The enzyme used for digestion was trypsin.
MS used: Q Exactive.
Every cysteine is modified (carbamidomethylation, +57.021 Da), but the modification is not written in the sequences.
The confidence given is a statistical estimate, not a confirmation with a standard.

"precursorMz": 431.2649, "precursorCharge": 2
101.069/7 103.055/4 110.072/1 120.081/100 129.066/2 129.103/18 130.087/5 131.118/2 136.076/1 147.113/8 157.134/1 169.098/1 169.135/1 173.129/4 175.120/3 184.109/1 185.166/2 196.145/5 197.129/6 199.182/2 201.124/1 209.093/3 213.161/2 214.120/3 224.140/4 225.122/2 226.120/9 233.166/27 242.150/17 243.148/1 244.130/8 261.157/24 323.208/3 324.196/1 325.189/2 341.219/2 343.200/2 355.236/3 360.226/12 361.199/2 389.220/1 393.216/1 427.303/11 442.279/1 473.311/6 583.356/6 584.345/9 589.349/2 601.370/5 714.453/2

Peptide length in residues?
Residue count: 7.

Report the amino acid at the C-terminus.
K, that is, lysine.

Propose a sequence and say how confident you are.
FLQIVNK 99%

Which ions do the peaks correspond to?
ion	m/z
imm F	120.081
y1-H2O	129.103
y1-NH3	130.087
y1	147.113
int(IV-CO)	185.166
int(IV)	213.161
int(VN)	214.120
a2	233.166
int(LQ)	242.150
b2-H2O	243.148
y2-NH3	244.130
b2	261.157
int(QIV)	341.219
y3-NH3	343.200
int(LQI)	355.236
y3	360.226
b3	389.220
y4	473.311
b5-H2O	583.356
b5-NH3	584.345
b5	601.370
y6	714.453

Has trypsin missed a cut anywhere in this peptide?
No missed cleavages.